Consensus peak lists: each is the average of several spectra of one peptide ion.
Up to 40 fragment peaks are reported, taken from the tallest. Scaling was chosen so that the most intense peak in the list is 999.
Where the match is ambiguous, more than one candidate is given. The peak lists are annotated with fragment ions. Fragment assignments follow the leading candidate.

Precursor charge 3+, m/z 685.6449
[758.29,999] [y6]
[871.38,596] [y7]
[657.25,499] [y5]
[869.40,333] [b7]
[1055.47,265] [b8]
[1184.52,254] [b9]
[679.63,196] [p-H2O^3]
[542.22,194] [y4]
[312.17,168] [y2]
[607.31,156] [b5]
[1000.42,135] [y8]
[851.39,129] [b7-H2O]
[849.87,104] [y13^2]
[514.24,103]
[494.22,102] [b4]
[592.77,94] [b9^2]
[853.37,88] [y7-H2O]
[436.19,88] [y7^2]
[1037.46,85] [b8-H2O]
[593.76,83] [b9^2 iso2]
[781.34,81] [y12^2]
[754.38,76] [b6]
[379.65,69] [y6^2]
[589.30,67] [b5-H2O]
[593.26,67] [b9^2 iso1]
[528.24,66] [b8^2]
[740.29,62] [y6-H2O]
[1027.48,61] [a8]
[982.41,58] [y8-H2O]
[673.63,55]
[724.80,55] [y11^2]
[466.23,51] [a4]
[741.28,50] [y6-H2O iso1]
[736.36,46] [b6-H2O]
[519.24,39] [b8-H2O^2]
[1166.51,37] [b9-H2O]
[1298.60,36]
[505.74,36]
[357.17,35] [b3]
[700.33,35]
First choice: ENLHIFDWELTDDDHR
Assignment confidence: firm
Formula: C90H127N25O31 | Intensity explained: 95% | Order taken from the database: E1-L3, H15-R16

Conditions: Organism: Zea mays. The data were collected using CID fragmentation.